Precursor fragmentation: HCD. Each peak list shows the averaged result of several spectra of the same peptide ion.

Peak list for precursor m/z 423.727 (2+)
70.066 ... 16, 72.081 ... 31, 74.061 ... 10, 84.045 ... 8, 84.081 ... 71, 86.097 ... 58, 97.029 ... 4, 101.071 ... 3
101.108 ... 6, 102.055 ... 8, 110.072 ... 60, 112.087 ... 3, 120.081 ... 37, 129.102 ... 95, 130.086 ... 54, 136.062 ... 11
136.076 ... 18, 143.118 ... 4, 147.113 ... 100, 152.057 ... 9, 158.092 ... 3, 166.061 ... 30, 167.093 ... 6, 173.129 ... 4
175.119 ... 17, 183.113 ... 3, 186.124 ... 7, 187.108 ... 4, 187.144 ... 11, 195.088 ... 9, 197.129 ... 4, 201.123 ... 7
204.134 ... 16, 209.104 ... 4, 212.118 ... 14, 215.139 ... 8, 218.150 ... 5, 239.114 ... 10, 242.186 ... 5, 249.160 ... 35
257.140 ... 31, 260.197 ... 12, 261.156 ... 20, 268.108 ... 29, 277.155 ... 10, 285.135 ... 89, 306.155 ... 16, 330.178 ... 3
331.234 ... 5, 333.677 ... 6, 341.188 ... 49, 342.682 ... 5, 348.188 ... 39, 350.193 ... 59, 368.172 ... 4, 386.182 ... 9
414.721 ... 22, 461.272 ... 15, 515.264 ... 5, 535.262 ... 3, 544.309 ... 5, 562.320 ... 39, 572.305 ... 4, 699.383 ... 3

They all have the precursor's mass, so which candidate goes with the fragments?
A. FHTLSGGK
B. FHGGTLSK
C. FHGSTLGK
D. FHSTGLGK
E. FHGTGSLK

It is A, FHTLSGGK. b and y ions that find a matching peak: 10 for A, 5 for B, 6 for C, 6 for D and 6 for E.

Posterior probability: 0.99
Identified fragments: 147.113 y1 +K | 204.134 y2 +G | 261.156 y3 +G | 348.188 y4 +S | 461.272 y5 +L | 562.320 y6 +T | 699.383 y7 +H | 350.193 y7^2 | 285.135 b2 +FH | 386.182 b3 +T | 129.102 y1-18 | 130.086 y1-17 | 186.124 y2-18 | 187.108 y2-17 | 330.178 y4-18 | 544.309 y6-18 | 341.188 y7-18^2 | 368.172 b3-18 | 257.140 a2 | 414.721 precursor-18^2 | 173.129 internal LS-28 | 183.113 internal LS-18 | 187.144 internal TL-28 | 197.129 internal TL-18 | 201.123 internal LS | 215.139 internal TL | 239.114 internal HT | 74.061 immonium T | 84.081 immonium K-17 | 86.097 immonium L/I | 101.108 immonium K | 110.072 immonium H | 120.081 immonium F